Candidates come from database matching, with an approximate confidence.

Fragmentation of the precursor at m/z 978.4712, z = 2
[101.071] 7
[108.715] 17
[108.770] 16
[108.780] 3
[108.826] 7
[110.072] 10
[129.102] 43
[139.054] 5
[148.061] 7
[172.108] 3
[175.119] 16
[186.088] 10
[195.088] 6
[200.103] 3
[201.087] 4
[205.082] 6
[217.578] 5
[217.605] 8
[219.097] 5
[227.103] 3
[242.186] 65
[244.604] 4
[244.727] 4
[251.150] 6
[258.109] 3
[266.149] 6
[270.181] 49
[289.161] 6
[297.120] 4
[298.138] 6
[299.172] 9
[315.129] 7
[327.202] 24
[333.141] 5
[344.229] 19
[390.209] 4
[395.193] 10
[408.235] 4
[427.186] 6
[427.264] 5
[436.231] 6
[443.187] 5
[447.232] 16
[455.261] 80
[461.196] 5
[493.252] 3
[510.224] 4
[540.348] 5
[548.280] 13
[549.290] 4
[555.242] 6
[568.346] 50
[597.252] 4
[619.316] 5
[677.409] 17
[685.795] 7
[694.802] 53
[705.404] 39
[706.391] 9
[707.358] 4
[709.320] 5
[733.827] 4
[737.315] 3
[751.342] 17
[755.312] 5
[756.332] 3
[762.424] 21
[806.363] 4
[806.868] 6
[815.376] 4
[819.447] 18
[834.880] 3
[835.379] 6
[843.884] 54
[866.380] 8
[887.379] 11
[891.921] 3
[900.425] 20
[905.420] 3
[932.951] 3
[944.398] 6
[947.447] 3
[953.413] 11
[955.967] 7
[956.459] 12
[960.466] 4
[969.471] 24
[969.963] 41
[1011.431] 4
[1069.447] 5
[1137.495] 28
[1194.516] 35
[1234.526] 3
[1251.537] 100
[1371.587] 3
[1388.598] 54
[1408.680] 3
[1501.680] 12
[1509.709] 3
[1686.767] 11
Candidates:
1) [Carbamidomethyl]-VLGQLHGGPSSC[Carbamidomethyl]SATGTNR [fairly confident]
PTMs: carbamidomethylation on the N-terminus and carbamidomethylation on C12 | Formula: C78H130N28O29S | Calculated mass: 1954.9279 Da | Mass error: -0.0 ppm | Explained intensity: 77% | Bonds covered: 16 of 18 | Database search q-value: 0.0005 | Protein match: Protease 1 (P15636) | Residues: 410-428 | Precursor neutral mass: 1954.928 Da | Residues the ladder does not order: P9-S10, C12-S13
Peak identities: immonium Q = 101.071, immonium H = 110.072, a1 = 129.102, y1 = 175.119, int GQ = 186.088, int HG = 195.088, a2 = 242.186, int LH = 251.150, b2 = 270.181, y2 = 289.161, int LGQ = 299.172, b3 = 327.202, y3 = 390.209, a4 = 427.264, int GQLH = 436.231, y4 = 447.232, b4 = 455.261, a5 = 540.348, y5 = 548.280, b5 = 568.346, y6 = 619.316, a6 = 677.409, y14-H2O++ = 685.795, y14++ = 694.802, b6 = 705.404, y15++ = 751.342, b7 = 762.424, y16-H2O++ = 806.363, y16-H2O++ isotope = 806.868, y16++ = 815.376, b8 = 819.447, y17-H2O++ = 834.880, y17++ = 843.884, y8 = 866.380, y18-NH3++ = 891.921, y18++ = 900.425, y9 = 953.413, parent-H2O++ = 969.471, parent-NH3++ = 969.963, y11 = 1137.495, y12 = 1194.516, y13 = 1251.537, y14 = 1388.598, y15 = 1501.680, b15 = 1509.709, y17 = 1686.767

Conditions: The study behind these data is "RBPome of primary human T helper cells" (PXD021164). The sample originates from Homo sapiens. Recorded for this sample: material: CD4+ T helper cells (TH0 culture); treatment: UV crosslinking; extract: oligo-dT RNA interactome capture eluate, RNase treated. Protein digestion was performed with trypsin. Fragmentation: HCD; instrument: Q Exactive HF.